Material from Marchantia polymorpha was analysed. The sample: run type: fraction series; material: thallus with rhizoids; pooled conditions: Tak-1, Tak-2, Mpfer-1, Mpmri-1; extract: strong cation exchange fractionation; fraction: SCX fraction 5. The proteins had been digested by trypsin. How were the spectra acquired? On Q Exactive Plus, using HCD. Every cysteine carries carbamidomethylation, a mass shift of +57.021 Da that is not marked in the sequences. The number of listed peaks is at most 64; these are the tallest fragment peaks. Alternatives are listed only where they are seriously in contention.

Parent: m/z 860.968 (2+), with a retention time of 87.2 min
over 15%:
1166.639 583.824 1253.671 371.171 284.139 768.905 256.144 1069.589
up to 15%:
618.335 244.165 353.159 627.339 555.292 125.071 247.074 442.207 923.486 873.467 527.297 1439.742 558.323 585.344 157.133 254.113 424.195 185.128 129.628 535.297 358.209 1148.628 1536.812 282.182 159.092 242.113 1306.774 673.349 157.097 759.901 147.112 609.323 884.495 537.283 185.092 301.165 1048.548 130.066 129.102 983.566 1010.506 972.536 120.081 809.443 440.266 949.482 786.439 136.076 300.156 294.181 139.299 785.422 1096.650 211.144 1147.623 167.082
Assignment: ALPWSPPVSIDSINPK 99%
Elemental formula: C80H125N19O23 | Intensity explained: 84% | Backbone bonds with an ion: 13 of 15 | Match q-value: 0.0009 | From protein: alanine transaminase (AXG93_4620s2190, A0A176VX62) | Measured neutral mass: 1719.921 Da | Order not fixed by the main ion series: A1-L2, S12-I13
Identified fragments: y11+ = 1166.639; y11++ = 583.824; y12+ = 1253.671; int. PWS = 371.171; int. PW = 284.139; y14++ = 768.905; int. PW-CO = 256.144; y10+ = 1069.589; y12-H2O++ = 618.335; y2+ = 244.165; int. PWS-H2O = 353.159; y12++ = 627.339; b5+ = 555.292; y8+ = 873.467; a5+ = 527.297; y13+ = 1439.742; y5+ = 558.323; a2+ = 157.133; b2+ = 185.128; y10++ = 535.297; y3+ = 358.209; y11-H2O+ = 1148.628; y14+ = 1536.812; b3+ = 282.182; imm(W) = 159.092; y6+ = 673.349; int. SP-CO = 157.097; y14-H2O++ = 759.901; y1+ = 147.112; int. PPVSID = 609.323; b5-H2O+ = 537.283; int. SP = 185.092; y1-H2O+ = 129.102; y9+ = 972.536; y7+ = 786.439; int. PPV = 294.181; int. LP = 211.144; int. SP-H2O = 167.082